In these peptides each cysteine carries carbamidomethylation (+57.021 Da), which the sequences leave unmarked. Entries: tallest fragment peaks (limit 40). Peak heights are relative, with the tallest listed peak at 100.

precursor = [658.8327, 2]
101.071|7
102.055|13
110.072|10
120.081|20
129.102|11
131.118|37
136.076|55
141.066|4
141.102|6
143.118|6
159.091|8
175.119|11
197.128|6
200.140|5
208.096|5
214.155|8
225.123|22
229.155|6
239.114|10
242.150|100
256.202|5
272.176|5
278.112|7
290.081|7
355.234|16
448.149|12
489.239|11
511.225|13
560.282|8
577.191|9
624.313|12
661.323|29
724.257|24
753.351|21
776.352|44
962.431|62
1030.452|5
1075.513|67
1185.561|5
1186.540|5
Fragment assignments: y(1) 175.119 | y(4) 489.239 | y(5) 560.282 | y(6) 661.323 | y(7) 776.352 | y(8) 962.431 | y(9) 1075.513 | b(2) 242.150 | b(3) 355.234 | y(10)-H2O 1185.561 | y(10)-NH3 1186.540 | b(2)-NH3 225.123 | a(2) 214.155 | imm(Q) 101.071 | imm(E) 102.055 | imm(W) 159.091
Leading candidate: LQIWDTAGQER (possible) / LQLWDTAGQER (unlikely) / IQLWDTAGQER (unlikely)
Measured neutral mass: 1315.651 Da

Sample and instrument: The sample is from Mus musculus. Conditions of this sample: strain: NOD; material: pancreatic islets. The proteins were cleaved with trypsin. The experiment used timsTOF as its mass spectrometer. The peak lists were processed by MaxQuant, which moves fragments of known charge to their 1+ m/z.